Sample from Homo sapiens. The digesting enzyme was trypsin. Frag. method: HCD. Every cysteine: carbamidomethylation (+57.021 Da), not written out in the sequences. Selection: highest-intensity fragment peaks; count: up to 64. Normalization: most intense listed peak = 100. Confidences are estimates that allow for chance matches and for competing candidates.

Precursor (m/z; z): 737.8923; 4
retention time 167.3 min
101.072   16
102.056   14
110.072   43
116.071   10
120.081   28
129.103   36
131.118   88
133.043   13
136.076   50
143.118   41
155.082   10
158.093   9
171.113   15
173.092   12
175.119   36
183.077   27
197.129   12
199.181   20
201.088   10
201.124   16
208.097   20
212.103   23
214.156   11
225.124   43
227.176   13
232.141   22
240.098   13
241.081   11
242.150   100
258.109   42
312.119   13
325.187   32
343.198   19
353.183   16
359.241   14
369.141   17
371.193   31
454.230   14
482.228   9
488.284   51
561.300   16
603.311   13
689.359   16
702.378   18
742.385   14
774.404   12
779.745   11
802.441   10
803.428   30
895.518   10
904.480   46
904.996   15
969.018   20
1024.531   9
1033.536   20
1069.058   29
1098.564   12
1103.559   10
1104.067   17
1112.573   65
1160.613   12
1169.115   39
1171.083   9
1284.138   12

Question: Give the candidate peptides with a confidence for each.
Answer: LQEAGILSAEELQRLAQGHTTVDELAR (secure, 99%)

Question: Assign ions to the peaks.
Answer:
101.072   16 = Q immonium
102.056   14 = E immonium
110.072   43 = H immonium
116.071   10 = ?
120.081   28 = ?
129.103   36 = ?
131.118   88 = ?
133.043   13 = ?
136.076   50 = ?
143.118   41 = internal-GI-CO
155.082   10 = ?
158.093   9 = y1-NH3
171.113   15 = internal-GI
173.092   12 = internal-EA-CO
175.119   36 = y1
183.077   27 = internal-EA-H2O
197.129   12 = ?
199.181   20 = internal-IL-CO
201.088   10 = internal-EA
201.124   16 = internal-LS
208.097   20 = ?
212.103   23 = ?
214.156   11 = a2
225.124   43 = b2-NH3
227.176   13 = internal-IL
232.141   22 = ?
240.098   13 = internal-QE-H2O
241.081   11 = ?
242.150   100 = b2
258.109   42 = internal-QE
312.119   13 = ?
325.187   32 = ?
343.198   19 = a3
353.183   16 = b3-H2O
359.241   14 = y3
369.141   17 = ?
371.193   31 = b3
454.230   14 = ?
482.228   9 = b5-NH3
488.284   51 = y4
561.300   16 = ?
603.311   13 = y5
689.359   16 = y18^3+
702.378   18 = y6
742.385   14 = ?
774.404   12 = ?
779.745   11 = y21^3+
802.441   10 = ?
803.428   30 = y7
895.518   10 = ?
904.480   46 = y8
904.996   15 = ?
969.018   20 = y17^2+
1024.531   9 = y18-H2O^2+
1033.536   20 = y18^2+
1069.058   29 = y19^2+
1098.564   12 = y10
1103.559   10 = y20-H2O^2+
1104.067   17 = y20-NH3^2+
1112.573   65 = y20^2+
1160.613   12 = ?
1169.115   39 = y21^2+
1171.083   9 = ?
1284.138   12 = ?

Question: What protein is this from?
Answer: Plectin (PLEC, Q15149), residues 2795 to 2821.

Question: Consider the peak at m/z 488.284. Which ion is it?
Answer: What appears at m/z 488.284 is y4, namely the last 4 residues (ELAR), charge 1+.

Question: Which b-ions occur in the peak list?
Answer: b2 and b3.